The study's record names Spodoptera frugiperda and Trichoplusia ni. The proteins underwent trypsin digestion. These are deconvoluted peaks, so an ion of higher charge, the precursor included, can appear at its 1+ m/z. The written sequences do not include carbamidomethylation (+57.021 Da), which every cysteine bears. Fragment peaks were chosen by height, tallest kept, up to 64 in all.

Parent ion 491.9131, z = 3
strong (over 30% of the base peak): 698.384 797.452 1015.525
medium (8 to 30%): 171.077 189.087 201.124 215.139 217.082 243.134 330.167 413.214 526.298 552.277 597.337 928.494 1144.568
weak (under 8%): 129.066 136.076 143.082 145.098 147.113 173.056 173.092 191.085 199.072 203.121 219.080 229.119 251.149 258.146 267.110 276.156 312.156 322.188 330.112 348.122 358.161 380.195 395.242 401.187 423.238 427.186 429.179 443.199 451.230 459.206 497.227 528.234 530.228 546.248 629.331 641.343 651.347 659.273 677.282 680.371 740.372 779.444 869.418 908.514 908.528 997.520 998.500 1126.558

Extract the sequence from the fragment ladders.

Precursor m/z = 491.9131, charge = 3+, neutral mass = 1472.717 Da.

Start at 19.018 (water plus a proton) and follow the y series from the C-terminus:
y1 147.113: +128.095 = K
y2 276.156: +129.043 = E
y3 413.214: +137.058 = H
y4 526.298: +113.084 = L/I
y5 597.337: +71.039 = A
y6 698.384: +101.047 = T
y7 797.452: +99.068 = V
y8 928.494: +131.042 = M
y9 1015.525: +87.031 = S
y10 1144.568: +129.043 = E
The gap from the last y ion to the whole peptide (MH+) is 329.16, which corresponds to a stretch that the mass alone does not identify

b series read N-terminus first; origin at a proton (1.007):
b2 217.082: +216.075 = tentatively D + T, or E + S, order unknown
b3 330.167: +113.085 = L/I
b4 459.206: +129.039 = E
b6 677.282: +218.076 = tentatively A + M(+15.99), or M + S, order unknown

So far the sequence reads [gap 216.075]LESMVTALHEK, with masses in place of the unread parts. Each L may be isoleucine.

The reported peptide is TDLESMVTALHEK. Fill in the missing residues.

216.075 Da is TD, whose residues add up to 216.075.
Calculated mass 1472.718 Da; observed 1472.717 Da.

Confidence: very strong
Peaks accounted for: 147.113 -> y1, 276.156 -> y2, 413.214 -> y3, 526.298 -> y4, 597.337 -> y5, 698.384 -> y6, 797.452 -> y7, 928.494 -> y8, 1015.525 -> y9, 1144.568 -> y10, 629.331 -> y11^2, 217.082 -> b2, 330.167 -> b3, 459.206 -> b4, 677.282 -> b6, 258.146 -> y2-18, 680.371 -> y6-18, 779.444 -> y7-18, 997.520 -> y9-18, 998.500 -> y9-17, 1126.558 -> y10-18, 199.072 -> b2-18, 312.156 -> b3-18, 528.234 -> b5-18, 659.273 -> b6-18, 189.087 -> a2, 145.098 -> internal TA-28, 173.092 -> internal TA, 191.085 -> internal SM-28, 201.124 -> internal VT, 215.139 -> internal LE-28, 219.080 -> internal SM, 229.119 -> internal DL, 243.134 -> internal LE, 251.149 -> internal LH, 267.110 -> internal HE, 322.188 -> internal ALH, 330.112 -> internal ESM-18, 348.122 -> internal ESM, 358.161 -> internal DLE, 380.195 -> internal LHE, 423.238 -> internal TALH, 451.230 -> internal ALHE